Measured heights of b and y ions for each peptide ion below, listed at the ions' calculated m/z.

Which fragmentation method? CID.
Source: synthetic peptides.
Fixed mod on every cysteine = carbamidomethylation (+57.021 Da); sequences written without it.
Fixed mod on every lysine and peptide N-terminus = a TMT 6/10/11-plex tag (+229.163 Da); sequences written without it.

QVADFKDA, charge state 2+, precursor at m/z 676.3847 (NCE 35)
358.229 = 14 "b1"
457.297 = 8 "b2"
528.334 = 6 "b3"
562.340 = 6 "y3"
574.347 = 7 "b6^2"
631.861 = 100 "b7^2"
643.361 = 53 "b4"
709.408 = 42 "y4"
790.430 = 3 "b5"
824.435 = 6 "y5"
895.472 = 15 "y6"
994.541 = 13 "y7"

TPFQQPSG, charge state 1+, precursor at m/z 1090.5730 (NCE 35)
331.218 = 5 "b1"
575.339 = 7 "b3"
703.398 = 27 "b4"
760.362 = 31 "y7"
831.456 = 100 "b5"
928.509 = 2 "b6"
1015.541 = 8 "b7"

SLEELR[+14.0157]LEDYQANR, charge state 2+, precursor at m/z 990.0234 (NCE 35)
317.202 = 1 "b1"
430.286 = 2 "b2"
559.329 = 5 "b3"
646.341 = 4 "y10^2"
651.321 = 100 "y5"
664.867 = 2 "b9^2"
688.371 = 8 "b4"
710.863 = 3 "y11^2"
766.348 = 9 "y6"
801.456 = 4 "b5"
810.428 = 3 "b11^2"
831.926 = 2 "y13^2"
845.946 = 2 "b12^2"
895.390 = 2 "y7"
902.968 = 6 "b13^2"
971.572 = 4 "b6"
1008.474 = 4 "y8"
1084.656 = 2 "b7"
1213.699 = 8 "b8"
1291.675 = 4 "y10"
1328.726 = 94 "b9"
1420.718 = 1 "y11"
1491.789 = 1 "b10"
1804.928 = 3 "b13"

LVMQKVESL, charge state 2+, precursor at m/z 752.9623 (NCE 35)
343.254 = 7 "b1"
442.323 = 6 "b2"
529.843 = 9 "b5^2"
573.363 = 3 "b3"
579.378 = 11 "b6^2"
643.899 = 38 "b7^2"
687.415 = 100 "b8^2"
701.422 = 4 "b4"
804.503 = 4 "y5"
932.561 = 3 "y6"
1063.602 = 10 "y7"
1162.670 = 9 "y8"

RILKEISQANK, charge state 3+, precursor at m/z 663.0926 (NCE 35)
376.276 = 43 "y1"
386.271 = 18 "b1"
485.352 = 25 "b4^2"
490.319 = 43 "y2"
499.355 = 4 "b2"
549.874 = 100 "b5^2"
561.356 = 50 "y3"
606.416 = 71 "b6^2"
612.439 = 11 "b3"
649.932 = 50 "b7^2"
688.419 = 11 "y8^2"
689.414 = 29 "y4"
713.961 = 46 "b8^2"
744.961 = 14 "y9^2"
749.479 = 29 "b9^2"
776.446 = 64 "y5"
801.503 = 64 "y10^2"
806.501 = 71 "b10^2"
889.530 = 46 "y6"
969.697 = 4 "b4"
1018.573 = 7 "y7"
1098.740 = 7 "b5"
1211.824 = 7 "b6"

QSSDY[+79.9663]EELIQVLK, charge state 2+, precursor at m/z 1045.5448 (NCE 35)
358.229 = 10 "b1"
376.276 = 96 "y1"
445.261 = 10 "b2"
471.831 = 14 "y6^2"
489.360 = 43 "y2"
532.293 = 8 "b3"
536.352 = 3 "y7^2"
588.428 = 29 "y3"
647.320 = 54 "b4"
716.487 = 59 "y4"
722.389 = 1 "y9^2"
823.418 = 12 "y11^2"
829.571 = 23 "y5"
866.934 = 15 "y12^2"
890.349 = 14 "b5"
942.655 = 44 "y6"
1019.392 = 100 "b6"
1071.698 = 18 "y7"
1148.435 = 56 "b7"
1200.740 = 7 "y8"
1261.519 = 33 "b8"
1374.603 = 39 "b9"
1443.770 = 32 "y9"
1502.661 = 20 "b10"
1558.797 = 7 "y10"
1601.730 = 18 "b11"
1645.829 = 15 "y11"
1714.814 = 35 "b12"
1732.861 = 15 "y12"

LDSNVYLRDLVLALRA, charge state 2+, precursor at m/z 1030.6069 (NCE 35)
343.254 = 2 "b1"
430.277 = 1 "y4"
458.281 = 7 "b2"
543.361 = 2 "y5"
545.313 = 2 "b3"
642.430 = 2 "y6"
653.354 = 3 "b9^2"
659.356 = 9 "b4"
701.432 = 2 "y12^2"
709.896 = 2 "b10^2"
755.514 = 34 "y7"
758.425 = 7 "b5"
759.430 = 4 "b11^2"
801.970 = 100 "y14^2"
815.972 = 3 "b12^2"
851.490 = 12 "b13^2"
859.483 = 5 "y15^2"
870.541 = 11 "y8"
908.033 = 11 "b14^2"
921.488 = 8 "b6"
986.083 = 48 "b15^2"
1034.572 = 2 "b7"
1190.673 = 4 "b8"
1302.789 = 1 "y11"
1305.700 = 22 "b9"
1401.858 = 2 "y12"
1517.853 = 2 "b11"
1602.933 = 3 "y14"
1630.937 = 2 "b12"
1701.974 = 2 "b13"
1815.058 = 2 "b14"

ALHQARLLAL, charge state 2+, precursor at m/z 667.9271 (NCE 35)
301.207 = 22 "b1"
375.727 = 4 "b5^2"
414.291 = 23 "b2"
453.777 = 37 "b6^2"
461.285 = 1 "y8^2"
510.319 = 28 "b7^2"
517.827 = 2 "y9^2"
551.350 = 17 "b3"
566.861 = 90 "b8^2"
585.408 = 6 "y5"
602.380 = 100 "b9^2"
656.445 = 14 "y6"
679.409 = 9 "b4"
750.446 = 8 "b5"
784.504 = 22 "y7"
906.547 = 1 "b6"
921.563 = 40 "y8"
1019.631 = 1 "b7"
1034.647 = 23 "y9"
1132.715 = 1 "b8"

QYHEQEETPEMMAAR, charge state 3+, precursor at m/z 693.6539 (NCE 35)
317.193 = 3 "y3"
329.679 = 10 "b3^2"
358.229 = 8 "b1"
394.200 = 13 "b4^2"
403.188 = 13 "y7^2"
448.234 = 8 "y4"
453.712 = 5 "y8^2"
458.230 = 59 "b5^2"
518.234 = 3 "y9^2"
521.292 = 15 "b2"
522.751 = 64 "b6^2"
579.274 = 23 "y5"
582.755 = 3 "y10^2"
587.272 = 87 "b7^2"
637.796 = 56 "b8^2"
646.784 = 26 "y11^2"
658.351 = 51 "b3"
686.323 = 18 "b9^2"
708.317 = 10 "y6"
711.305 = 3 "y12^2"
750.844 = 13 "b10^2"
779.835 = 3 "y13^2"
787.394 = 28 "b4"
805.370 = 100 "y7"
816.364 = 10 "b11^2"
861.367 = 3 "y14^2"
881.884 = 5 "b12^2"
906.417 = 33 "y8"
915.452 = 8 "b5"
917.403 = 10 "b13^2"
952.921 = 5 "b14^2"
1035.460 = 15 "y9"
1044.495 = 5 "b6"
1164.502 = 13 "y10"
1173.537 = 3 "b7"
1274.585 = 5 "b8"
1292.561 = 3 "y11"

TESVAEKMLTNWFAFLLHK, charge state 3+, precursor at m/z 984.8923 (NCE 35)
313.713 = 2 "y3^2"
331.218 = 3 "b1"
370.255 = 2 "y4^2"
376.276 = 57 "y1"
443.789 = 3 "y5^2"
460.260 = 14 "b2"
479.308 = 5 "y6^2"
513.335 = 80 "y2"
547.292 = 8 "b3"
552.842 = 5 "y7^2"
602.353 = 21 "b7^2"
626.419 = 62 "y3"
645.882 = 2 "y8^2"
646.361 = 10 "b4"
667.873 = 32 "b8^2"
702.903 = 5 "y9^2"
717.398 = 16 "b5"
724.415 = 39 "b9^2"
739.503 = 33 "y4"
753.427 = 10 "y10^2"
774.939 = 22 "b10^2"
809.969 = 7 "y11^2"
831.960 = 54 "b11^2"
846.441 = 21 "b6"
875.489 = 2 "y12^2"
886.571 = 38 "y5"
925.000 = 41 "b12^2"
957.608 = 63 "y6"
998.534 = 51 "b13^2"
1034.053 = 85 "b14^2"
1054.118 = 23 "y13^2"
1104.677 = 33 "y7"
1107.587 = 100 "b15^2"
1118.640 = 13 "y14^2"
1154.158 = 10 "y15^2"
1164.129 = 55 "b16^2"
1203.698 = 17 "b7"
1220.671 = 59 "b17^2"
1247.208 = 14 "y17^2"
1289.201 = 32 "b18^2"
1290.756 = 17 "y8"
1311.729 = 20 "y18^2"
1334.739 = 6 "b8"
1404.799 = 15 "y9"
1447.823 = 9 "b9"
1505.847 = 13 "y10"
1548.871 = 5 "b10"
1618.931 = 6 "y11"
1662.914 = 3 "b11"
1749.971 = 3 "y12"
1848.993 = 1 "b12"

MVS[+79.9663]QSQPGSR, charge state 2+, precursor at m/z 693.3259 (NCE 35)
262.151 = 3 "y2"
272.646 = 6 "y5^2"
319.172 = 2 "y3"
361.211 = 12 "b1"
380.191 = 1 "y7^2"
416.225 = 100 "y4"
460.279 = 16 "b2"
463.690 = 3 "y8^2"
513.224 = 9 "y9^2"
544.284 = 14 "y5"
627.277 = 23 "b3"
631.316 = 22 "y6"
755.336 = 5 "b4"
759.374 = 33 "y7"
842.368 = 7 "b5"
926.373 = 5 "y8"
970.427 = 36 "b6"
1025.441 = 4 "y9"
1067.479 = 1 "b7"
1124.501 = 2 "b8"
1211.533 = 4 "b9"

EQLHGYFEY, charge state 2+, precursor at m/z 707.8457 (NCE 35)
311.124 = 3 "y2"
359.213 = 12 "b1"
369.211 = 8 "b4^2"
397.722 = 29 "b5^2"
458.192 = 4 "y3"
464.714 = 1 "y7^2"
479.253 = 47 "b6^2"
487.271 = 6 "b2"
552.787 = 48 "b7^2"
600.355 = 17 "b3"
617.309 = 100 "b8^2"
678.277 = 2 "y5"
737.414 = 29 "b4"
794.436 = 10 "b5"
815.336 = 8 "y6"
928.420 = 1 "y7"
957.499 = 19 "b6"
1056.479 = 13 "y8"
1104.568 = 4 "b7"